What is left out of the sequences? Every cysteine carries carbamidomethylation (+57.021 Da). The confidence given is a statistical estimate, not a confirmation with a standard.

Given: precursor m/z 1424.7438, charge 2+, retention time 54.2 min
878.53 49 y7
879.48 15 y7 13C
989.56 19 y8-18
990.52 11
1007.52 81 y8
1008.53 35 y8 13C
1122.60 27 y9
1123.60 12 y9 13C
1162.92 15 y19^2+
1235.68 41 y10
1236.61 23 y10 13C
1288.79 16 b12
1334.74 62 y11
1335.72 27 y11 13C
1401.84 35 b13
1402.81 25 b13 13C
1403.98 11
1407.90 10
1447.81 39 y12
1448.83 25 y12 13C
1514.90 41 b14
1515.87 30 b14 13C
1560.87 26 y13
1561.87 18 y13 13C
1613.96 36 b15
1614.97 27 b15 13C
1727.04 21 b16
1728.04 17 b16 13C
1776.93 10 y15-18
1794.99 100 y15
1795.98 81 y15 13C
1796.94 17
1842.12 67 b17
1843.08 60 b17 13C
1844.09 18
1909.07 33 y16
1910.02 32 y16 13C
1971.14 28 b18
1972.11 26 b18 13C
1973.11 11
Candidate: VVLAAATWQNPHLIVLDEPTNYLDR, 90%
Mods: none
Elemental formula: C130H202N34O38
Mass error: -6.6 ppm
Bond coverage: 10 of 24
Source protein: Elongation factor 3 (CHLRE_04g222700v5, A8ISZ1)
Taxon: Chlamydomonas reinhardtii
Precursor neutral mass: 2847.473 Da
Order taken from the database: V1-A6, T7-Q9, P11-H12, P19-R25

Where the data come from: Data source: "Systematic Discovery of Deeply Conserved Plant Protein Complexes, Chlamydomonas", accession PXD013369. Sample from Chlamydomonas reinhardtii. Protein digestion was performed with trypsin. Ions fragmented via CID. Fragments were measured at unit resolution, so match them within 0.5 m/z.